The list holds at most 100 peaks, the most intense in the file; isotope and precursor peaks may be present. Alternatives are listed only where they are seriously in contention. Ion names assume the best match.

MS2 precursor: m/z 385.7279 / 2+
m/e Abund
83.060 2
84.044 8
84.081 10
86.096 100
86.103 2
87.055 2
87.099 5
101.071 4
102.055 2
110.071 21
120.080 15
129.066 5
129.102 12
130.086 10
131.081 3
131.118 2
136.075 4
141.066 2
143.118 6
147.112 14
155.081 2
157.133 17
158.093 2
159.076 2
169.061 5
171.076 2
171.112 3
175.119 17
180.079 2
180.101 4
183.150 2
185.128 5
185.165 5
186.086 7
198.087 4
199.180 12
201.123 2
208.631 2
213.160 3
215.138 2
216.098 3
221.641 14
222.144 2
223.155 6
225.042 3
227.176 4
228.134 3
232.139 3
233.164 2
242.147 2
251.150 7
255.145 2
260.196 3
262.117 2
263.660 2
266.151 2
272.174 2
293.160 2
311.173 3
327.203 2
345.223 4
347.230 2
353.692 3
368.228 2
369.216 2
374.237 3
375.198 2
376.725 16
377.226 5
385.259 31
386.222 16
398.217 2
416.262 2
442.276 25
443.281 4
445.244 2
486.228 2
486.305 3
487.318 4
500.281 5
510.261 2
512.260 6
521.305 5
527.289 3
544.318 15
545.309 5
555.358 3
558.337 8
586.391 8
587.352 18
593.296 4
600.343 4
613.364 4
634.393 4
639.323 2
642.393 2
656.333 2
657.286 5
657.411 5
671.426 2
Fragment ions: 84.044 = Q-NH3 immonium, 86.096 = L/I immonium, 87.099 = L/I immonium iso1, 101.071 = a1, 158.093 = y1-NH3, 175.119 = y1, 198.087 = b2-H2O, 216.098 = b2, 221.641 = y4(2+), 222.144 = y4(2+) iso1, 232.139 = y2, 311.173 = b3-H2O, 345.223 = y3, 376.725 = precursor-H2O(2+), 377.226 = precursor-H2O(2+) iso1, 442.276 = y4, 443.281 = y4 iso1, 521.305 = b5-H2O, 555.358 = y5, 642.393 = y6
Ranking: {"QSLPLGR": "almost certain"}
Modified residues: none
Elemental formula: C33H59N11O10
Precursor mass error: -4.4 ppm
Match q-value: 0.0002
Neutral mass: 769.441 Da
Residues whose order the peaks leave open: none

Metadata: Sampled organism(s): Cricetulus griseus. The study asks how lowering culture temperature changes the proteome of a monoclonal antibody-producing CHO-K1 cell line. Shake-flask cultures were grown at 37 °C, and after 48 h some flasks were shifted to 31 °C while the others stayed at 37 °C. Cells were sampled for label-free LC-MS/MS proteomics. Digestion was done with trypsin. The spectra come from Orbitrap Eclipse, and fragmentation was by HCD.